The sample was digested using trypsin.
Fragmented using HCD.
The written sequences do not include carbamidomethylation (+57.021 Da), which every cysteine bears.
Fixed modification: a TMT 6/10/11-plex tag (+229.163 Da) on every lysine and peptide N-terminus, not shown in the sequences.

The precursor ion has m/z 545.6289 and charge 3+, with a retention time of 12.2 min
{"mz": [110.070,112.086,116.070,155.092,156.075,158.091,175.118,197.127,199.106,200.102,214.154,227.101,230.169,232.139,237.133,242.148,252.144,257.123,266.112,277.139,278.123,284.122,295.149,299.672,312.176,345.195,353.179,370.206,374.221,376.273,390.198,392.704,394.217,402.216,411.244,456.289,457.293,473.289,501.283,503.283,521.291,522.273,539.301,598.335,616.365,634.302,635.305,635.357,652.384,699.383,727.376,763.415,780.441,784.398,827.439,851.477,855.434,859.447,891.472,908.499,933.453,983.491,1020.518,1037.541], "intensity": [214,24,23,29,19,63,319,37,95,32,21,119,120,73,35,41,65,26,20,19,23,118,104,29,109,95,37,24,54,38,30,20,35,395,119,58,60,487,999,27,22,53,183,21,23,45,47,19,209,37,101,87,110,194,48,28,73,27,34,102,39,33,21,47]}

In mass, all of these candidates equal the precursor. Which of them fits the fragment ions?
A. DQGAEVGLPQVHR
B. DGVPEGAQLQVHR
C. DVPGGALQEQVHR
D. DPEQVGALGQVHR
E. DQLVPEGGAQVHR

B fits best.

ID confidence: 99%
Interpreted peaks:
501.283,b3
473.289,a3
402.216,b2
175.118,y1
110.070,immonium H
652.384,y5
784.398,b6
539.301,y4
230.169,cleaved tag
411.244,y3
227.101,int PE
284.122,int PEG
780.441,y6
312.176,y2
295.149,y2-NH3
908.499,y8
727.376,b5
199.106,int PE-CO
345.195,b1
763.415,y6-NH3
855.434,b7
158.091,y1-NH3
374.221,a2
522.273,y4-NH3
827.439,a7
1037.541,y9
242.148,int QL
197.127,int VP
699.383,a5
394.217,y3-NH3
237.133,int VH
891.472,y8-NH3
983.491,b8
200.102,int AQ
851.477,y7
257.123,int GAQ
112.086,immonium R-NH3
370.206,int QLQ
521.291,y4-H2O
598.335,b4
214.154,int QL-CO
1020.518,y9-NH3
266.112,int PEG-H2O
635.357,y5-NH3